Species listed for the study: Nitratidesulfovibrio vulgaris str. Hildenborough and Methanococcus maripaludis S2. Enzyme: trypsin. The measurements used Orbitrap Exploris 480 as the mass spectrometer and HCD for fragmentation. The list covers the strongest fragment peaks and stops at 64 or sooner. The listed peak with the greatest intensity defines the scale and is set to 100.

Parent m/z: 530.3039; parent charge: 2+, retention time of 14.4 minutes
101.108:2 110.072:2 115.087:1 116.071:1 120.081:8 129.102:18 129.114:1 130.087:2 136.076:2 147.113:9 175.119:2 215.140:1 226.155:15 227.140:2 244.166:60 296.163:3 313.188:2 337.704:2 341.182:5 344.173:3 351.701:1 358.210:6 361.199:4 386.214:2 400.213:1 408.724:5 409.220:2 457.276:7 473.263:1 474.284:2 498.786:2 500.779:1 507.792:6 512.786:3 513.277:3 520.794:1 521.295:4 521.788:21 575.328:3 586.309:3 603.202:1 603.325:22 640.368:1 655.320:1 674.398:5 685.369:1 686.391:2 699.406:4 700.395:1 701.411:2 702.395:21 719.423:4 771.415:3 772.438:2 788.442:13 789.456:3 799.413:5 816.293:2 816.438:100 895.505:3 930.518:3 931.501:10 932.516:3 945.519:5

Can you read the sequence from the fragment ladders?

With m/z 530.3039 and charge 2+, the precursor has a neutral mass of 1058.593 Da.

y series, read from the C-terminus, starting from water plus a proton (19.018):
y1 147.113: +128.095 = K
y2 244.166: +97.053 = P
y3 358.210: +114.044 = N
y4 457.276: +99.066 = V
y6 699.406: +242.130 = maybe E + L/I, or K + N; order not shown
From the last y ion to the whole peptide (MH+): 360.19 = a gap that this step does not resolve

b series | from N-terminus | start H+ (1.007):
b? 361.199: +360.192 = a gap that this step does not resolve
b? 474.284: +113.085 = L/I
b? 603.325: +129.041 = E
b? 702.395: +99.070 = V
b? 816.438: +114.043 = N
Beyond the last b ion, up to the whole peptide (MH+, less water): 225.15 = maybe K + P; order not shown

So far the sequence reads <360.192>LEVNPK, with masses in place of the unread parts. I and L are not distinguished.

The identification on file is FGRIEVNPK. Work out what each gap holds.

The gap of 360.192 is FGR, calculated 360.191.
Its calculated mass is 1058.587 Da, and the precursor gives 1058.593.

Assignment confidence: 99%
Assignments:
imm K	101.108
imm F	120.081
y1-H2O	129.102
imm R	129.114
y1-NH3	130.087
y1	147.113
y2-H2O	226.155
y2-NH3	227.140
y2	244.166
y3-NH3	341.182
b3-NH3	344.173
b6²⁺	351.701
y3	358.210
b3	361.199
b7-NH3²⁺	400.213
b7²⁺	408.724
y4	457.276
b4	474.284
parent-H2O²⁺	521.295
parent-NH3²⁺	521.788
a5	575.328
b5	603.325
a6	674.398
b6-NH3	685.369
y6	699.406
b6	702.395
a7	788.442
b7-NH3	799.413
b7	816.438
y8-NH3	895.505